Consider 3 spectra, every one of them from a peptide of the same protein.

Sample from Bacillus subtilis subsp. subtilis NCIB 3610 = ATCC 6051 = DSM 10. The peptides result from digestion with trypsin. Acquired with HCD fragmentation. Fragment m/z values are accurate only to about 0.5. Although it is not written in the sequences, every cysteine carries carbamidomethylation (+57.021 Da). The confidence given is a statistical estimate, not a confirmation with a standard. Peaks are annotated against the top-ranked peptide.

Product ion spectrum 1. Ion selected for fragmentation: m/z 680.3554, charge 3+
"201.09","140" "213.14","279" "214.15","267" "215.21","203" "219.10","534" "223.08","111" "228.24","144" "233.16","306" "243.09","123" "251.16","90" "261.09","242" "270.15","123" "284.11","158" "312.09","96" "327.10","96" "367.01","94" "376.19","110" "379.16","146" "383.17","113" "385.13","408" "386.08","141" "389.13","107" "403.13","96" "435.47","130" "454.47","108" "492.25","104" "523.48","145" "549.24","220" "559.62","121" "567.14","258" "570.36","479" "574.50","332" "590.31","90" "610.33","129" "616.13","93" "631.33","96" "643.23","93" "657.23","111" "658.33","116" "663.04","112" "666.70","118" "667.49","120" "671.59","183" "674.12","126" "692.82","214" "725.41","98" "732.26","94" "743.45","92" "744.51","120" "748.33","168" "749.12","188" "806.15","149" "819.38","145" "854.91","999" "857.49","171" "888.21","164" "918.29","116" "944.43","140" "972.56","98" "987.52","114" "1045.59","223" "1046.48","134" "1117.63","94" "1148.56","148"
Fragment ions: b2-H2O or y2-NH3 = 201.09; b2 = 219.10; y9(2+) = 523.48; y15(3+) = 570.36; y5 = 631.33; y6 = 744.51; y13(2+) = 748.33; y14(2+) = 806.15; y15(2+) = 854.91; y8 = 944.43; y9 = 1045.59; y9+i = 1046.48
Assignment: AFLPDYSSITAEIREQAK (prob. 99%)

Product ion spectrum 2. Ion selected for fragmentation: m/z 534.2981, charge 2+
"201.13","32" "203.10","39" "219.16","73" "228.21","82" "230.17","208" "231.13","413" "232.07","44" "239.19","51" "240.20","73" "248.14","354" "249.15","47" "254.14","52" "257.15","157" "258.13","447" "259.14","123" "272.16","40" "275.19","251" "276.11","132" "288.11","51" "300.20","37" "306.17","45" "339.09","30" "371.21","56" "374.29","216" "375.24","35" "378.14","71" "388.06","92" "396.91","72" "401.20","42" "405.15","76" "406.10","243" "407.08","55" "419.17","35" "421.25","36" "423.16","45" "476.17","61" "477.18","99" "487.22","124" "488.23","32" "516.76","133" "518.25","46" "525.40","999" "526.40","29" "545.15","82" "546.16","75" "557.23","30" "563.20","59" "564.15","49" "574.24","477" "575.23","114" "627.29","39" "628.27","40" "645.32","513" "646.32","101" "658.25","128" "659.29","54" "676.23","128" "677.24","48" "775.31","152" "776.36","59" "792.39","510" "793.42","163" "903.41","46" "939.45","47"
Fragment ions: a2 = 248.14; y2-H2O = 257.15; b2-H2O or y2-NH3 = 258.13; y2 = 275.19; b2 = 276.11; y3 = 374.29; y3+i = 375.24; b3-H2O = 405.15; b3-NH3 = 406.10; b3-NH3+i = 407.08; b3 = 423.16; b4-H2O = 476.17; b4-NH3 = 477.18; y4 = 487.22; y4+i = 488.23; parent-H2O(2+) = 525.40; y5-NH3 = 557.23; b5-H2O = 563.20; y5 = 574.24; y5+i = 575.23; y6-H2O = 627.29; y6-NH3 = 628.27; y6 = 645.32; y6+i = 646.32; b6-H2O = 676.23; b7-H2O or y7-NH3 = 775.31; y7 = 792.39; b7 = 793.42; b8-H2O = 903.41; y8 = 939.45
Assignment: QFFASLVQK (prob. 99%)

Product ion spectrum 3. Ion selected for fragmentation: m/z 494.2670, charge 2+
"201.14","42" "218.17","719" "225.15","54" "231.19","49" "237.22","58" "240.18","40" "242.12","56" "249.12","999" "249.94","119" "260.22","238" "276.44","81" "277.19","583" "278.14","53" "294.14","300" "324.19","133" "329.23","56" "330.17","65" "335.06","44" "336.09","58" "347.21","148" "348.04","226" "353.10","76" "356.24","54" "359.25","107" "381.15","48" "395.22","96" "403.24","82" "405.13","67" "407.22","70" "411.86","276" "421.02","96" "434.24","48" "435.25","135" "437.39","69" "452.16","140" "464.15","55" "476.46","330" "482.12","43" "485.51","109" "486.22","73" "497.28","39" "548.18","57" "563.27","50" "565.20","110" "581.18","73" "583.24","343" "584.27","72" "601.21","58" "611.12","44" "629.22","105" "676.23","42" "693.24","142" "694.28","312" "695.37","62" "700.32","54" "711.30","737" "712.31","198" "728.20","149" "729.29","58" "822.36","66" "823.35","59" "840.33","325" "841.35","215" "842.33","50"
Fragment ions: y2-H2O = 242.12; a2 = 249.12; y2 = 260.22; b2 = 277.19; y3 = 359.25; b3 = 405.13; y7(2+) or b7(2+) = 421.02; a4 = 464.15; parent-H2O(2+) = 485.51; y5-H2O = 565.20; y5 = 583.24; y5+i = 584.27; a5 = 601.21; b5-H2O = 611.12; b5 = 629.22; y6-H2O = 693.24; a6 = 700.32; y6 = 711.30; y6+i = 712.31; b6 = 728.20; b6+i = 729.29; y7-H2O = 822.36; y7 = 840.33
Assignment: FEQSHVLK (prob. 99%)

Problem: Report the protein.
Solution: L-glutamine--4-(methylsulfanyl)-2-oxobutanoate aminotransferase (mtnE, O31665).

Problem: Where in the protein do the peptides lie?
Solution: FEQSHVLK (3-10), QFFASLVQK (15-23), AFLPDYSSITAEIREQAK (152-169).

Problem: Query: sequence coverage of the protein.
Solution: They account for 35 of the protein's 398 residues (9%).